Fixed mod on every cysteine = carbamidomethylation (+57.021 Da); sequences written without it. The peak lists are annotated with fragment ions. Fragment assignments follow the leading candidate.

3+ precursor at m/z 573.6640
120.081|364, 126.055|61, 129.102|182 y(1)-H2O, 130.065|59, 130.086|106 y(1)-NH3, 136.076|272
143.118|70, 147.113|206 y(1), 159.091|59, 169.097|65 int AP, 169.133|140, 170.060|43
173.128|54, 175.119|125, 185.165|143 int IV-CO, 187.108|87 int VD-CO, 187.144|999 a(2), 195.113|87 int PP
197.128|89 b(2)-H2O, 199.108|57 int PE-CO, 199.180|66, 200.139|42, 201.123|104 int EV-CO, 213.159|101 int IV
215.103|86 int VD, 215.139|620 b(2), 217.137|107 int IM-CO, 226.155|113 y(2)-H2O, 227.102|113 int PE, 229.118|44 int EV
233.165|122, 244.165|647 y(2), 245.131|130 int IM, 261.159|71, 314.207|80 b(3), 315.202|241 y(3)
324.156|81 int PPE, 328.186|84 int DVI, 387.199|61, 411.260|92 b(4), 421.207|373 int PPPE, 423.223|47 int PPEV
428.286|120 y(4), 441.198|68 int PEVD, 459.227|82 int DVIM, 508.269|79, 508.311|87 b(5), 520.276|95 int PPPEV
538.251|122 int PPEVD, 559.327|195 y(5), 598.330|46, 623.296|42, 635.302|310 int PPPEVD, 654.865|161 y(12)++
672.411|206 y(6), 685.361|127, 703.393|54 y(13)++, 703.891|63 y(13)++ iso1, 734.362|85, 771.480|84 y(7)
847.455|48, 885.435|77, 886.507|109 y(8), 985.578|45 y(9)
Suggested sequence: TIVPPPEVDVIMIAPK (99%)
Modifications: none
Formula: C80H135N17O22S
Precursor mass error: +0.8 ppm
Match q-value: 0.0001
Species: Acetivibrio thermocellus

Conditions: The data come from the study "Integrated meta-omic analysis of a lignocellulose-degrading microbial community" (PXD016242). Experimental condition: organism: SEM1b microbial consortium (Ruminiclostridium thermocellum, Coprothermobacter proteolyticus, Methanothermobacter thermautotrophicus and others); material: cells from culture; medium: spruce cellulose medium; time: 13 h. Proteolytic enzyme: trypsin. Instrument: Q Exactive, HCD.